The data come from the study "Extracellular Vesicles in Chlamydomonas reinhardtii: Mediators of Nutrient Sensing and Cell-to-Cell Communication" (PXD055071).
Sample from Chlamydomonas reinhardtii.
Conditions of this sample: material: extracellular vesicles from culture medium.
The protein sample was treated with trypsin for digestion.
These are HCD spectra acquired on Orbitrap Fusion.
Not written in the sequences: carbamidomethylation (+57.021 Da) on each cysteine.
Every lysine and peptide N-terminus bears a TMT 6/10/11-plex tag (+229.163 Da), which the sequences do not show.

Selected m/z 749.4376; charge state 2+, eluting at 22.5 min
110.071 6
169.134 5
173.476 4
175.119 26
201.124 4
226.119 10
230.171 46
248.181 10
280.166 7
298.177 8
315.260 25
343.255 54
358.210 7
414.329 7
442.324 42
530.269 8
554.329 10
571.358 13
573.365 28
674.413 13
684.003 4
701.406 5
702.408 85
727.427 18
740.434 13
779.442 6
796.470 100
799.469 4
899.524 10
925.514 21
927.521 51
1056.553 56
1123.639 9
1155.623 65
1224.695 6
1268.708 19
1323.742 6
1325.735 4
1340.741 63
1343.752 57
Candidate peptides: {"LVMEPQPVTVR": 0.99}
Mods: only the fixed ones
Elemental formula: C64[13C]4H117N16[15N]O18S
Mass error: +1.2 ppm
Share of listed intensity explained: 78%
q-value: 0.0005
Protein: Pherophorin domain-containing protein (CHLRE_17g705500v5, A0A2K3CP83)
Residues: 584-594
Protein's organism: Chlamydomonas reinhardtii
Neutral mass: 1496.861 Da
Residues whose order the peaks leave open: P7-V8
Fragment ions: {"175.12": "y1", "201.12": "internal-VT", "226.12": "internal-PQ", "230.17": "whole tag", "280.17": "internal-PVT-H2O", "298.18": "internal-PVT", "315.26": "a1", "343.26": "b1", "358.21": "y3-NH3", "414.33": "a2", "442.32": "b2", "554.33": "y5-NH3", "571.36": "y5", "573.37": "b3", "674.41": "a4", "702.41": "b4", "740.43": "p-H2O 2+", "779.44": "y7-NH3", "796.47": "y7", "799.47": "b5", "899.52": "a6", "925.51": "y8", "927.52": "b6", "1056.55": "y9", "1123.64": "b8", "1155.62": "y10", "1224.70": "b9"}